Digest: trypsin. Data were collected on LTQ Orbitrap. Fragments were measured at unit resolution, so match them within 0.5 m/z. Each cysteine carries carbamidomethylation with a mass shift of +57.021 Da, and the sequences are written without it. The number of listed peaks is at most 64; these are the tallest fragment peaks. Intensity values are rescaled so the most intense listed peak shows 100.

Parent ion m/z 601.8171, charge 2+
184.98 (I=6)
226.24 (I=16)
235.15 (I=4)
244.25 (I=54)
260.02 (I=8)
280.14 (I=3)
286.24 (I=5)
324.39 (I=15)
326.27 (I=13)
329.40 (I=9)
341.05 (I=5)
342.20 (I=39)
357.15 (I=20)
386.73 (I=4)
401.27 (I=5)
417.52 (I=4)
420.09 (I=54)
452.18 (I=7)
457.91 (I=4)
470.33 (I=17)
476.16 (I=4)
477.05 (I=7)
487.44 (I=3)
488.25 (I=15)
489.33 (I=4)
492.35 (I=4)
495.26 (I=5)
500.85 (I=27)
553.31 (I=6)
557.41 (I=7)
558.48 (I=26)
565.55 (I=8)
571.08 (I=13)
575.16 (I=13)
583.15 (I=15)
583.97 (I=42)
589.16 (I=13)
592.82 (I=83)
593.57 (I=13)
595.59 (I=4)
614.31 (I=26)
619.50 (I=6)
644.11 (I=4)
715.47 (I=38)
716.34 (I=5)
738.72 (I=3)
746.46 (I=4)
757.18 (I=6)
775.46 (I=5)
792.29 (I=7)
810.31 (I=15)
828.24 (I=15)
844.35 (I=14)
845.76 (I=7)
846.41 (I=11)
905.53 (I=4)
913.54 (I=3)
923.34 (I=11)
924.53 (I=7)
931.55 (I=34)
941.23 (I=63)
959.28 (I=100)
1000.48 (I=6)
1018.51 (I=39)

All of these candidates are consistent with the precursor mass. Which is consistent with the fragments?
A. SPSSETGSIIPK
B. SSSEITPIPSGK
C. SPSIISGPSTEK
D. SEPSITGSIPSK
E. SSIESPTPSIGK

The answer is A.

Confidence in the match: high
Marked peaks: b2 at 184.98 | y2-H2O at 226.24 | y2 or a3 at 244.25 | b4-H2O at 341.05 | y3 at 357.15 | y4 at 470.33 | b5 at 488.25 | b5 13C at 489.33 | y10-H2O++ at 500.85 | y5 at 557.41 | y11++ at 558.48 | b6-H2O at 571.08 | b6 at 589.16 | precursor-H2O++ at 592.82 | y6 at 614.31 | y7 at 715.47 | y7 13C at 716.34 | b9-H2O at 828.24 | y8 at 844.35 | b9 at 846.41 | y9-H2O at 913.54 | y9 at 931.55 | b10 at 959.28 | y10-H2O at 1000.48 | y10 at 1018.51